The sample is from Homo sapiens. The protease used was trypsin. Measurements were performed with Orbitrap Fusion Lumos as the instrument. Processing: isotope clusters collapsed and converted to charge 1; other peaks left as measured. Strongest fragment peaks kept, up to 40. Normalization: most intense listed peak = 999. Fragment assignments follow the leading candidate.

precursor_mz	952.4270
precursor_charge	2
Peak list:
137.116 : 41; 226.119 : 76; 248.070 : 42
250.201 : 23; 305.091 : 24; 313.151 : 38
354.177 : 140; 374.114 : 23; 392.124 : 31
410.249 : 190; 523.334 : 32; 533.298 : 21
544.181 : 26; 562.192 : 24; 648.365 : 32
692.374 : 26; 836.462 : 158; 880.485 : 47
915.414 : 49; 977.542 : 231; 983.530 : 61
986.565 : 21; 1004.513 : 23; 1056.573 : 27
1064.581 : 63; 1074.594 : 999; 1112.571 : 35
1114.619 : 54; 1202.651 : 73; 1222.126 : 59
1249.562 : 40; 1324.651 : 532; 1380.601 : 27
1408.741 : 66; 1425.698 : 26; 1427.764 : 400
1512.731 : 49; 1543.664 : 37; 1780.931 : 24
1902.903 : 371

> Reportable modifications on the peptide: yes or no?
Yes, it has carbamidomethylation on C2 and a heavy SILAC label on K18.

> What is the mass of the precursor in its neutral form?
Multiplying (m/z − 1.00728) by 2 gives a neutral mass of 1902.839 Da.

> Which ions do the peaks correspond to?
137.116 = y1-H2O | 248.070 = b2 | 305.091 = b3 | 374.114 = b4-H2O | 392.124 = b4 | 410.249 = y4 | 523.334 = y5 | 562.192 = b6-H2O | 836.462 = y8 | 983.530 = y9 | 1112.571 = y10 | 1324.651 = y12 | 1425.698 = y13 | 1512.731 = y14

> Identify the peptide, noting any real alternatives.
SC[Carbamidomethyl]GSSTPDEFPTDIPGTK[Label:13C(6)15N(2)]
Confidence in the match: secure
Not ruled out: none close

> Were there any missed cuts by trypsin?
No missed sites.

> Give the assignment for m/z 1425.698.
Ion y13 is the peak at m/z 1425.698: the last 13 residues (TPDEFPTDIPGTK), charge 1+.

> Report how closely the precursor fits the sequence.
The deviation from the calculated m/z of 952.4271 is -0.1 ppm.